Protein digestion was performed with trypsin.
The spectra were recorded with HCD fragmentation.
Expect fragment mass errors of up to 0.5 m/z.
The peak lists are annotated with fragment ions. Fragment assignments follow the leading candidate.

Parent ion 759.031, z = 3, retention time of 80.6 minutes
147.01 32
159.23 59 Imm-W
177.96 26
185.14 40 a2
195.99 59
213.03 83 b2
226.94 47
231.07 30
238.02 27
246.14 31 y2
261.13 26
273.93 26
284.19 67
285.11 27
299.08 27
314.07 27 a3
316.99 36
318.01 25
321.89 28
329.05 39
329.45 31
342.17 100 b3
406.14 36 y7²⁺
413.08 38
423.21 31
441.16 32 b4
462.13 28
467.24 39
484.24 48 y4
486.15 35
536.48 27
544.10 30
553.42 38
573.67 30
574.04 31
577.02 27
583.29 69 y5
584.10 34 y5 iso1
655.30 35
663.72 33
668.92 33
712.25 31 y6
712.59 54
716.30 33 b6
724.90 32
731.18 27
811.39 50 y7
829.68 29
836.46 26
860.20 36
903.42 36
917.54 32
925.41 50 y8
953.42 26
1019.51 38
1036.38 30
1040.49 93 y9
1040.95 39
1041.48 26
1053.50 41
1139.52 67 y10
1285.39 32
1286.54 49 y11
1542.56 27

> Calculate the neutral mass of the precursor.
Taking the proton mass 1.00728 off the m/z and then multiplying by 3 gives 2274.071 Da.

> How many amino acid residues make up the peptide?
19 residues.

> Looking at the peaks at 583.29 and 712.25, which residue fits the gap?
The peaks are 128.96 apart, matching glutamate (E) with residue mass 129.04.

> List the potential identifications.
1) DPEVQFSWFVDNVEVHTAR - 0.99